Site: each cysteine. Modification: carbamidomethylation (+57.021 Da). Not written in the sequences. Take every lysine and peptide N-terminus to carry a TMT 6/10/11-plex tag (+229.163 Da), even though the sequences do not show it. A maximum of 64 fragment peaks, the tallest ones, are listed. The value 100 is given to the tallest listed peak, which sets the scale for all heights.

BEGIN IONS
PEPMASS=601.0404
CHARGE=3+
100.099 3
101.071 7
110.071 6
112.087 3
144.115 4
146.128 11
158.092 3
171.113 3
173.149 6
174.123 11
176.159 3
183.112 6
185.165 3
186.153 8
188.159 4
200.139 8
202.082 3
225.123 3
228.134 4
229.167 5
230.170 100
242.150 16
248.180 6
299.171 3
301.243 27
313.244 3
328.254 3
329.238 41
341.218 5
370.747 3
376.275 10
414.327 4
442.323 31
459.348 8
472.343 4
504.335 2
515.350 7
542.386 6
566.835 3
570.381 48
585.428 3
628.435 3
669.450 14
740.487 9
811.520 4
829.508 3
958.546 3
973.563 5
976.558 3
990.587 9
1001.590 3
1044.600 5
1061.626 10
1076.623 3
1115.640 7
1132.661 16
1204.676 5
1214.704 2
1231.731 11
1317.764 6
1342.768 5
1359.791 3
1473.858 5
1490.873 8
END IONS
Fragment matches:
990.59 → y7
1061.63 → y8
1132.66 → y9
566.84 → y9 2+
1231.73 → y10
1359.79 → y11
329.24 → b1
442.32 → b2
570.38 → b3
669.45 → b4
740.49 → b5
811.52 → b6
158.09 → y1-NH3
515.35 → y2-NH3
628.44 → y3-NH3
829.51 → y5-NH3
973.56 → y7-NH3
1044.60 → y8-NH3
1115.64 → y9-NH3
1214.70 → y10-NH3
1342.77 → y11-NH3
301.24 → a1
414.33 → a2
542.39 → a3
171.11 → VA internal
200.14 → QV-CO internal
202.08 → SN internal
228.13 → QV internal
242.15 → IQ internal
299.17 → QVA internal
341.22 → IQV internal
101.07 → imm(Q)
112.09 → imm(R-NH3)
230.17 → whole tag
ID: VIQVAAGSSNLKR
Confidence: 99%
Modifications: only the fixed ones
Molecular formula: C73[13C]8H143N21[15N]2O22
Calculated monoisotopic mass: 1800.0987 Da
Mass error: +0.4 ppm
Matched intensity: 74%
Bond coverage: 6 of 12
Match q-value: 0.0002

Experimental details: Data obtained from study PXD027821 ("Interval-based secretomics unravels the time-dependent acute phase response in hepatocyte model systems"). The sample originates from Homo sapiens. Recorded for this sample: material: secretome (cell culture supernatant). The digest was prepared with trypsin. These spectra were measured on Q Exactive.